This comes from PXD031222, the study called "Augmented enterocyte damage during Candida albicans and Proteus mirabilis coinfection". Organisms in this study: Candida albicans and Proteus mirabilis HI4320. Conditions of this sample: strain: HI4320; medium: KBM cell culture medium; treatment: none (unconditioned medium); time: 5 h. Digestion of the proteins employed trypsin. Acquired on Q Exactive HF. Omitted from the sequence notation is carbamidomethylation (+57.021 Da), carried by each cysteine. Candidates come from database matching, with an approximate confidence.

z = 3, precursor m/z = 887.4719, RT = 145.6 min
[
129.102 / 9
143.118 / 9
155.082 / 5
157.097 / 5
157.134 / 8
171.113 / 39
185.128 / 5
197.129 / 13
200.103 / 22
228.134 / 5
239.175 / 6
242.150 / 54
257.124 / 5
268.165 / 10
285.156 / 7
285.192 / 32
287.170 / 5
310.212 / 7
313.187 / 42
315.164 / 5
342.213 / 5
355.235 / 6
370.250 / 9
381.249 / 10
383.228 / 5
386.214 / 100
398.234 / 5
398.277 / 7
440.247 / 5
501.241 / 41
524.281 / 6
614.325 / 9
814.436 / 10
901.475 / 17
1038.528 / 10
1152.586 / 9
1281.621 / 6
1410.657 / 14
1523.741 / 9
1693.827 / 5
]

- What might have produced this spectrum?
  IGAAIGSGIGGLGLIEENHSSLIN(+0.98)GGPR (prob. 0.99)

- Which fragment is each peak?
  386.214 is y4 | 501.241 is y5 | 614.325 is y6 | 814.436 is y8 | 901.475 is y9 | 1038.528 is y10 | 1152.586 is y11 | 1281.621 is y12 | 1410.657 is y13 | 1523.741 is y14 | 171.113 is b2 | 242.150 is b3 | 313.187 is b4 | 143.118 is a2 | 285.192 is a4 | 155.082 is internal GP | 157.134 is internal AI-CO | 185.128 is internal AI | 200.103 is internal GAA | 228.134 is internal GIG | 285.156 is internal GIGG | 315.164 is internal IGSG

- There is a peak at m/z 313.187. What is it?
  The identity of the m/z 313.187 peak is b4: the first 4 residues (IGAA), charge 1+.

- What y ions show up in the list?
  y4, y5, y6, y8, y9, y10, y11, y12, y13 and y14.

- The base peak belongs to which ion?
  The signal at m/z 386.214 corresponds to y4, namely the last 4 residues (GGPR), charge 1+.

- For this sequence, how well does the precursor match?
  Expected m/z 887.4716; deviation +0.3 ppm.